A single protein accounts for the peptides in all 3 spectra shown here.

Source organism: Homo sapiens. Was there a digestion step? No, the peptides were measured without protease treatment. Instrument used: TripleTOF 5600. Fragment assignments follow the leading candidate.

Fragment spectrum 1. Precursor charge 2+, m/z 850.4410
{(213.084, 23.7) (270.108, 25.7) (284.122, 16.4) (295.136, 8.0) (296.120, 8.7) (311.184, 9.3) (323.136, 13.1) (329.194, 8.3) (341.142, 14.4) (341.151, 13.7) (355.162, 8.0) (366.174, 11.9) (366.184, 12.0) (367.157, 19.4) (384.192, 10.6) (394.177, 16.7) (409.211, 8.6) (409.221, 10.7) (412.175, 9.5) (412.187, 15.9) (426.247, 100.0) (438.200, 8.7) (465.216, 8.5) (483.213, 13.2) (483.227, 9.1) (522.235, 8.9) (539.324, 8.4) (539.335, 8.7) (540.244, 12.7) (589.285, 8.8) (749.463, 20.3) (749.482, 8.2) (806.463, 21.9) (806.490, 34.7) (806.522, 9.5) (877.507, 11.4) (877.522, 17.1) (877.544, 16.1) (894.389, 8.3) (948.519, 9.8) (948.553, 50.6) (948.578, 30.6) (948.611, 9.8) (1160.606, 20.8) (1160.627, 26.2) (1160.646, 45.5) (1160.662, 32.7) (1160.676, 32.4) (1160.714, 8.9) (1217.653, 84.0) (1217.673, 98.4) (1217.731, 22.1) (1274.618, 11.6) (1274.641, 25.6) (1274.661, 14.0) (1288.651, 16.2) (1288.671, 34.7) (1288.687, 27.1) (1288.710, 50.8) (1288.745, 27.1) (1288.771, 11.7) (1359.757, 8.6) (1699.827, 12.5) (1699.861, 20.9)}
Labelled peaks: 329.194 is y3, 426.247 is y4, 539.335 is y5, 749.463 is y7, 806.490 is y8, 877.522 is y9, 948.553 is y10, 1160.646 is y12, 1217.673 is y13, 1288.710 is y14, 1359.757 is y15, 341.142 is b4, 412.187 is b5, 483.213 is b6, 540.244 is b7, 894.389 is b11, 1274.641 is b15, 311.184 is y3-H2O, 409.221 is y4-NH3, 323.136 is b4-H2O, 394.177 is b5-H2O, 465.216 is b6-H2O, 522.235 is b7-H2O, 384.192 is a5, 270.108 is GPD internal, 355.162 is PDAA internal
ID: AGPDAAGPDAAGPLLPGRP, 99%

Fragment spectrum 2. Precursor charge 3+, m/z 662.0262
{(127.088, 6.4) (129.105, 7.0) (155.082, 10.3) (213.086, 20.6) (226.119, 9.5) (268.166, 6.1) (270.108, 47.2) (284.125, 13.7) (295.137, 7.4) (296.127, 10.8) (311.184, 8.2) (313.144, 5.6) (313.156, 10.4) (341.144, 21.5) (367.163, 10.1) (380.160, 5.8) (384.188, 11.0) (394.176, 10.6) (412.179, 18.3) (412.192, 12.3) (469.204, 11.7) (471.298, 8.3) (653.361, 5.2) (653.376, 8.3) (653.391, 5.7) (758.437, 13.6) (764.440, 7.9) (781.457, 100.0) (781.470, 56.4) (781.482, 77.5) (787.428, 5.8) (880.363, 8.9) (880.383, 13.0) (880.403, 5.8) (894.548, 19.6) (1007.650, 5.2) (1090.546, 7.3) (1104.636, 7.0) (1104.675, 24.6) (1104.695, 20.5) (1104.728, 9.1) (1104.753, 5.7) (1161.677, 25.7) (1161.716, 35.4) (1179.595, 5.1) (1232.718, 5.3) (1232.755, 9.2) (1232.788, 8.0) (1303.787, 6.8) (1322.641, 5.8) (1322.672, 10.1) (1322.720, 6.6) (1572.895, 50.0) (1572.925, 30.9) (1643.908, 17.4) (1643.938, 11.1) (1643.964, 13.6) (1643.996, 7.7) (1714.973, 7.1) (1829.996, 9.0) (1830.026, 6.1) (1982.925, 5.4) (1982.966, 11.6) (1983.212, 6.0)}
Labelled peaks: 471.298 is y4, 781.470 is y7, 894.548 is y8, 1007.650 is y9, 1104.695 is y10, 1161.716 is y11, 1232.755 is y12, 1303.787 is y13, 758.437 is y15++, 1572.895 is y16, 1643.908 is y17, 1714.973 is y18, 1829.996 is y19, 155.082 is b2, 270.108 is b3, 341.144 is b4, 412.179 is b5, 469.204 is b6, 880.383 is b11, 764.440 is y7-NH3, 394.176 is b5-H2O, 127.088 is a2, 384.188 is a5, 213.086 is PD internal, 226.119 is PQ internal, 268.166 is GPL internal, 284.125 is PDA internal, 311.184 is PGR internal
ID: GPDAAGPDAAGPLLPGRPQVK, 99%

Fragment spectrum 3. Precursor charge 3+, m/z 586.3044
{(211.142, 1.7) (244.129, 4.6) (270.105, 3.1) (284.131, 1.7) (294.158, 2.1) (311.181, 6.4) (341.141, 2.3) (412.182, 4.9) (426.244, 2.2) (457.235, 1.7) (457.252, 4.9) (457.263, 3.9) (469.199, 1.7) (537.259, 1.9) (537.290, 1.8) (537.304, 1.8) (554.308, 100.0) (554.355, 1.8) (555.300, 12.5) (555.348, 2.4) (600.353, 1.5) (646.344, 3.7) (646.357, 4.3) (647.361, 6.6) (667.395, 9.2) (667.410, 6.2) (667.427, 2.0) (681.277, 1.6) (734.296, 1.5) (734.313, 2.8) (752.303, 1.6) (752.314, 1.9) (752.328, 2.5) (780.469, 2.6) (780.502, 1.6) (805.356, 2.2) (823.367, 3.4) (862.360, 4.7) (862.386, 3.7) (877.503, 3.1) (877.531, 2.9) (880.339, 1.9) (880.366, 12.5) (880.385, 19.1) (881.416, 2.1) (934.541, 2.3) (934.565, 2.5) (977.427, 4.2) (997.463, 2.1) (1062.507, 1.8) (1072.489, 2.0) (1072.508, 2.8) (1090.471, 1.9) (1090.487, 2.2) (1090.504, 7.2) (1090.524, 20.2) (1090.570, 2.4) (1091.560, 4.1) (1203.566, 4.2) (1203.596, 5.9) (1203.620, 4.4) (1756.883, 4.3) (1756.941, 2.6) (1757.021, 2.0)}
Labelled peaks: 244.129 is y2, 457.252 is y4, 554.308 is y5, 667.395 is y6, 780.469 is y7, 877.531 is y8, 934.541 is y9, 270.105 is b3, 341.141 is b4, 412.182 is b5, 469.199 is b6, 681.277 is b8, 752.314 is b9, 823.367 is b10, 880.385 is b11, 977.427 is b12, 1090.524 is b13, 1203.596 is b14, 734.313 is b9-H2O, 805.356 is b10-H2O, 862.360 is b11-H2O, 1072.508 is b13-H2O, 1756.883 is parent, 211.142 is PL internal, 311.181 is PGR internal
ID: GPDAAGPDAAGPLLPGRPQ, 99%

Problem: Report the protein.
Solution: Carboxypeptidase D (CPD, O75976).

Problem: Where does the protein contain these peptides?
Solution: AGPDAAGPDAAGPLLPGRP (112-130), GPDAAGPDAAGPLLPGRPQ (113-131), GPDAAGPDAAGPLLPGRPQVK (113-133).

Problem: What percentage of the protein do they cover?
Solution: The protein has 1380 residues and they cover 22 of them (2%).